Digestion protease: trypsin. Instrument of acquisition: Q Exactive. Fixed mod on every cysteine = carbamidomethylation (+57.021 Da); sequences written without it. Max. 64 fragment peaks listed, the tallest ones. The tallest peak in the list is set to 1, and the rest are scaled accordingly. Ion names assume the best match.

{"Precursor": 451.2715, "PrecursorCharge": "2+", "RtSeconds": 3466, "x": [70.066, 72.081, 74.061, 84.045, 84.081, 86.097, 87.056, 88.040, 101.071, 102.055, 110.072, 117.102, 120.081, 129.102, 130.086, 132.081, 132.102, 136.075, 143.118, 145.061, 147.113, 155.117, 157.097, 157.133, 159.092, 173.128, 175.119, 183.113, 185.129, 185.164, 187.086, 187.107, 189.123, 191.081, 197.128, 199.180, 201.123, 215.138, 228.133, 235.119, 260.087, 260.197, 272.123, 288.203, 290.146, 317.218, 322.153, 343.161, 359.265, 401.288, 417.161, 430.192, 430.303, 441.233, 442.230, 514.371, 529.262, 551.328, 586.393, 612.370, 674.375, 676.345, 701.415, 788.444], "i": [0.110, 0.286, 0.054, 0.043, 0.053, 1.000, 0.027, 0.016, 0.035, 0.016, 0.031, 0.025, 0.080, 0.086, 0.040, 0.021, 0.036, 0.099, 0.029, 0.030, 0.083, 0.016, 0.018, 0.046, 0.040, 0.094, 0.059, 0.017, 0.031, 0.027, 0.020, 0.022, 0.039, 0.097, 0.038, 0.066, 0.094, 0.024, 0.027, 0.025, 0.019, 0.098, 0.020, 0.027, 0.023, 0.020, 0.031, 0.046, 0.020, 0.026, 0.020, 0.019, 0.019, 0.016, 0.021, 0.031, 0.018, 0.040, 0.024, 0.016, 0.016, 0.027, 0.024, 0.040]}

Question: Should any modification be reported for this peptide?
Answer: None.

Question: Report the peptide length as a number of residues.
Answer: Its length is 9 residues.

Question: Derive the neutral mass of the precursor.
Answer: 900.528 Da, i.e. (m/z − 1.00728) × 2.

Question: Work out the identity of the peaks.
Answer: 147.113 y1 +K, 260.197 y2 +I, 359.265 y3 +V, 430.303 y4 +A, 586.393 y6 +GV, 701.415 y7 +D, 788.444 y8 +S, 201.123 b2 +LS, 129.102 y1-H2O, 130.086 y1-NH3, 183.113 b2-H2O, 173.128 a2, 157.097 int(GV), 228.133 int(GVA), 260.087 int(SDG), 272.123 int(DGV), 343.161 int(DGVA), 72.081 imm V, 84.081 imm K-NH3, 86.097 imm L/I, 88.040 imm D

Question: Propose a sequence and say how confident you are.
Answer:
1) LSDGVAVIK, 99%

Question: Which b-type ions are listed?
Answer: b2.